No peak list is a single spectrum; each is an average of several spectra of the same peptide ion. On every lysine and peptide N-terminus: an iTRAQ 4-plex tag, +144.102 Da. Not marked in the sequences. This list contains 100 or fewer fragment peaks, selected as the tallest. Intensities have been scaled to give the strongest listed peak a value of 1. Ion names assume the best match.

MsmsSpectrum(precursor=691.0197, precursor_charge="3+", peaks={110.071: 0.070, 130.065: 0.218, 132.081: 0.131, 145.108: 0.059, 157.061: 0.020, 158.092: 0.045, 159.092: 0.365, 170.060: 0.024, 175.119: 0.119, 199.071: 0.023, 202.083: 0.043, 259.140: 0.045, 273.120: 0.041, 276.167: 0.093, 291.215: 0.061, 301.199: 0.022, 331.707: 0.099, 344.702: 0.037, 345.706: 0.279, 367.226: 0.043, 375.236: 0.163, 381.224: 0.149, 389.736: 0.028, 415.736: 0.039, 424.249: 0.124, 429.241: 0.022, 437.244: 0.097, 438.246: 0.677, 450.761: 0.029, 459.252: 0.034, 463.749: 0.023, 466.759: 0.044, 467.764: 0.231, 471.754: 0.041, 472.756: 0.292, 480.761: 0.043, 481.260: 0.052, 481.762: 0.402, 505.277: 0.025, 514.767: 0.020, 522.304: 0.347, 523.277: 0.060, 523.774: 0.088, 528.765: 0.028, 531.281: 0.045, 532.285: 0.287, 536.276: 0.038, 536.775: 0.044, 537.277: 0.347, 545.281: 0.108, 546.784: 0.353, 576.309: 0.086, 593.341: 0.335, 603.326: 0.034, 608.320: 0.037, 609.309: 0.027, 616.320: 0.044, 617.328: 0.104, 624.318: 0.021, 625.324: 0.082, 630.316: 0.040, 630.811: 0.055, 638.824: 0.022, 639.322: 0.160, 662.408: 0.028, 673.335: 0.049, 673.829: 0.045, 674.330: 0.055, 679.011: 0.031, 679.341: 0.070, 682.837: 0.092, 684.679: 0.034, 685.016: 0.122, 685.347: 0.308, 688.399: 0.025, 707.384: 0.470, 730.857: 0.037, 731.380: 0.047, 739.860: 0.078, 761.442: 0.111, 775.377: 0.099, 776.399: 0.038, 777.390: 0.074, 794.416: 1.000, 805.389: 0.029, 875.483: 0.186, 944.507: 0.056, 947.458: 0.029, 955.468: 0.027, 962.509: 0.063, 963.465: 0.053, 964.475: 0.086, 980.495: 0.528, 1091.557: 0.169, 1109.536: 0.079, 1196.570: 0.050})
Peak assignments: 145.108 -> intact tag; 158.092 -> y1-NH3; 159.092 -> Imm-W; 175.119 -> y1; 202.083 -> int(NS); 259.140 -> y2-NH3; 273.120 -> int(ANS); 276.167 -> y2; 345.706 -> b4++; 375.236 -> y3; 381.224 -> b5++; 429.241 -> b6-H2O++; 438.246 -> b6++; 472.756 -> b7-H2O++; 481.762 -> b7++; 505.277 -> y4-NH3; 522.304 -> y4; 537.277 -> b8-H2O++; 576.309 -> y5-NH3; 593.341 -> y5; 630.316 -> b9-H2O++; 630.811 -> b9-NH3++; 639.322 -> b9++; 673.829 -> b10-H2O++; 674.330 -> b10-NH3++; 682.837 -> b10++; 685.016 -> parent-H2O+++; 685.347 -> parent-NH3+++; 707.384 -> y6; 730.857 -> b11-H2O++; 739.860 -> b11++; 761.442 -> b5; 775.377 -> b12++; 776.399 -> y7-H2O; 777.390 -> y7-NH3; 794.416 -> y7; 875.483 -> b6; 944.507 -> b7-H2O; 962.509 -> b7; 963.465 -> y8-NH3; 980.495 -> y8; 1091.557 -> b8; 1109.536 -> y9; 1196.570 -> y10
Top hit: SKGEANSEWSNAFVTR
Confidence: 0.99
Modified residues: only the fixed ones | Monoisotopic mass: 2070.0374 Da

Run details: The sample was obtained from Plasmodium falciparum. Which fragmentation method? HCD.